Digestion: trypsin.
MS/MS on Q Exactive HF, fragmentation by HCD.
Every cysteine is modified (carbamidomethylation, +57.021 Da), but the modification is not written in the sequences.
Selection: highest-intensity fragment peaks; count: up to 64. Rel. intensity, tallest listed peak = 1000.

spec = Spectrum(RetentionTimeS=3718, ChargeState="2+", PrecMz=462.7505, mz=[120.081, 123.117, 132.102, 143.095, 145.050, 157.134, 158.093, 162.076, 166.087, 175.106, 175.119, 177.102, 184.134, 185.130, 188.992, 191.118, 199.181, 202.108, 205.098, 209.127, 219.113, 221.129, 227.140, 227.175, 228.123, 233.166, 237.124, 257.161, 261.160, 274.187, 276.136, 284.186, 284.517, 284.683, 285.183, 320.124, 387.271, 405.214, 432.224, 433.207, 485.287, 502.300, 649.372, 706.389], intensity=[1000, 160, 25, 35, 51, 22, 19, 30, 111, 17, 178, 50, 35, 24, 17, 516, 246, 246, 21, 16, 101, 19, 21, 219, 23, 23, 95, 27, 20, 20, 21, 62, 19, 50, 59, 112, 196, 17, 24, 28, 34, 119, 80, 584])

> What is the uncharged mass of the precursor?
M = (m/z − 1.00728) × 2 = 923.486 Da.

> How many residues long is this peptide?
Residues: 8.

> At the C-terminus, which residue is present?
Residue: arginine (R).

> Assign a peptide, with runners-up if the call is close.
AFGFDLVR
Conf.: 0.99

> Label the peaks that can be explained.
120.081 = imm(F), 158.093 = y1-NH3, 175.119 = y1, 177.102 = internal FG-CO, 191.118 = a2, 205.098 = internal FG, 219.113 = b2, 257.161 = y2-NH3, 274.187 = y2, 276.136 = b3, 320.124 = internal GFD, 387.271 = y3, 433.207 = internal GFDL, 502.300 = y4, 649.372 = y5, 706.389 = y6

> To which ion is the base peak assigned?
m/z 120.081 is identified as imm(F), representing the immonium ion of phenylalanine.

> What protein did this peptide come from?
5-methyltetrahydropteroyltriglutamate--homocysteine methyltransferase 1 (MS1, O50008), residues 263 to 270; the same sequence is also encoded elsewhere (other genes: 4).

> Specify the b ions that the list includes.
b2 and b3.

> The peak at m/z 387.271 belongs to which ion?
m/z 387.271 corresponds to y3, i.e. the last 3 residues (LVR), charge 1+.